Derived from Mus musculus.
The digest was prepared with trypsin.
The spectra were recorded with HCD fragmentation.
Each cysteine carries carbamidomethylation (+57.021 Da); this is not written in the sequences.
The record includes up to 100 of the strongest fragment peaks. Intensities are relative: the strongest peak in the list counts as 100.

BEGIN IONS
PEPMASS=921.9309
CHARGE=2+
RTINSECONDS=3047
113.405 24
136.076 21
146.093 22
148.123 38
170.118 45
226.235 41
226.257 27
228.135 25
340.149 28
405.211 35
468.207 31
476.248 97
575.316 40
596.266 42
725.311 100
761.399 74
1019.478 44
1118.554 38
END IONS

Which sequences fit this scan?
1) [-17.0265]-QEVQQEVEEWVASGNK [99%]

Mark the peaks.
725.311 is b6, 476.248 is y5, 761.399 is y7, 1019.478 is y9, 596.266 is b5, 575.316 is y6, 1118.554 is y10, 405.211 is y4, 468.207 is b4, 340.149 is b3, 228.135 is int(VQ)

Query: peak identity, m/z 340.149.
m/z 340.149 is labelled b3, which refers to the first 3 residues (QEV), charge 1+.

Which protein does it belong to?
Bifunctional methylenetetrahydrofolate dehydrogenase/cyclohydrolase, mitochondrial (Mthfd2, P18155), residues 51 to 66.

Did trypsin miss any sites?
No missed cleavages.

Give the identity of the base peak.
Assignment for m/z 725.311: b6, i.e. the first 6 residues (QEVQQE), charge 1+.